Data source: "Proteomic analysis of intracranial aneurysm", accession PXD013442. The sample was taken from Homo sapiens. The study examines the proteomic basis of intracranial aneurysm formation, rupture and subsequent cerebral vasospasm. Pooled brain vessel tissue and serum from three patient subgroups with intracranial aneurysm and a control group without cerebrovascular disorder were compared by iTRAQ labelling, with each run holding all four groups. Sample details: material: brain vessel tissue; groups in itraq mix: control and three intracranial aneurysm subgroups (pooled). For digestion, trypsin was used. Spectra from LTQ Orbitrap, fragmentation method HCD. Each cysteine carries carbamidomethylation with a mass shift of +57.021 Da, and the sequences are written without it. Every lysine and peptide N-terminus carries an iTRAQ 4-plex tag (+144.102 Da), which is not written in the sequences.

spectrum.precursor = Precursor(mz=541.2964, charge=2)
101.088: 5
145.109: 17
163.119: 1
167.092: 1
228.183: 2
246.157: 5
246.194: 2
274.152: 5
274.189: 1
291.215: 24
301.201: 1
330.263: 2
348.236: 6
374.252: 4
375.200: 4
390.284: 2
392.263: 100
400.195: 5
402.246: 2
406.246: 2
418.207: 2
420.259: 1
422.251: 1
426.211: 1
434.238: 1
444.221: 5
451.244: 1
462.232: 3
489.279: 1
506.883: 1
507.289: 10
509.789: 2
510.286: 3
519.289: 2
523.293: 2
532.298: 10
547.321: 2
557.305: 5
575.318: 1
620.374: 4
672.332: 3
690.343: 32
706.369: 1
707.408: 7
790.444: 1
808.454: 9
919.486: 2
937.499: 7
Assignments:
145.11 → whole tag
246.16 → a1+
274.15 → b1+
274.19 → y1-NH3+
291.22 → y1+
374.25 → y2-H2O+
375.20 → b2+
392.26 → y2+
434.24 → a3+
444.22 → b3-H2O+
462.23 → b3+
489.28 → y3-H2O+
507.29 → y3+
532.30 → parent-H2O++
547.32 → a4+
557.31 → b4-H2O+
575.32 → b4+
620.37 → y4+
672.33 → b5-H2O+
690.34 → b5+
707.41 → y5+
790.44 → y6-H2O+
808.45 → y6+
Assignment: ETSLDTK
ID confidence: 0.90
Modified residues: only the fixed ones | Molecular formula: C40[13C]6H80N10[15N]2O17 | Mass error: -11.4 ppm | Intensity explained: 82% | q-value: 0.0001 | Residues the ladder does not order: none